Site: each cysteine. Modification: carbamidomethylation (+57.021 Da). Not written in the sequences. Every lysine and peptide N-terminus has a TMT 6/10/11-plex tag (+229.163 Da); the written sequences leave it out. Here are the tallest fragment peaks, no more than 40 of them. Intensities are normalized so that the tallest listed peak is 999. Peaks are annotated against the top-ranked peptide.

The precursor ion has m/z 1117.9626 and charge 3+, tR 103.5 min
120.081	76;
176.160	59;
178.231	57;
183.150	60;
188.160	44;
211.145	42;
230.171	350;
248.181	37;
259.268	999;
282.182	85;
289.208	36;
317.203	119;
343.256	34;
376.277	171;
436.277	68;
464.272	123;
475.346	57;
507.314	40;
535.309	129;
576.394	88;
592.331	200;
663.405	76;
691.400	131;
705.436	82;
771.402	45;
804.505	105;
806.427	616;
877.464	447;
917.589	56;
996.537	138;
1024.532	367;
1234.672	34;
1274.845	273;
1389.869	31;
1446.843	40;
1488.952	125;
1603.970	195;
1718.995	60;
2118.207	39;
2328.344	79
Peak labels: 120.08: Imm-F | 183.15: int(PI-CO) | 211.15: int(PI) | 230.17: cleaved tag | 282.18: int(PIA) | 289.21: a1 | 317.20: b1 | 376.28: y1 | 436.28: a2 | 464.27: b2 | 475.35: y2 | 507.31: a3 | 535.31: b3 | 576.39: y3 | 592.33: b4 | 663.41: a5 | 691.40: b5 | 705.44: y4 | 804.51: y5 | 806.43: b6 | 877.46: b7 | 917.59: y6 | 996.54: a8 | 1024.53: b8 | 1234.67: b10 | 1274.85: y7 | 1389.87: y8 | 1488.95: y9 | 1603.97: y10 | 1719.00: y11 | 2118.21: y15 | 2328.34: y17
Top candidate: SFAGVDAFPIALNTN[Deamidated]DVDKIVETVK (prob. 95%)
Modified residues: deamidation on N15
Formula: C144[13C]12H250N31[15N]3O46
Theoretical neutral mass: 3350.8582 Da
Precursor mass error: +2.3 ppm
Share of listed intensity explained: 77%
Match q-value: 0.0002
Residues whose order the peaks leave open: P9-I10, A11-T14

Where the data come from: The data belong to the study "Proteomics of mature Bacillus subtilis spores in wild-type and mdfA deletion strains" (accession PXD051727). organism=Bacillus subtilis PY79. Sample details: strain: PY79; material: mature spores; extract: high pH reversed-phase peptide fraction; fraction: 5. The proteins were cleaved with trypsin. Instrument: Orbitrap Fusion.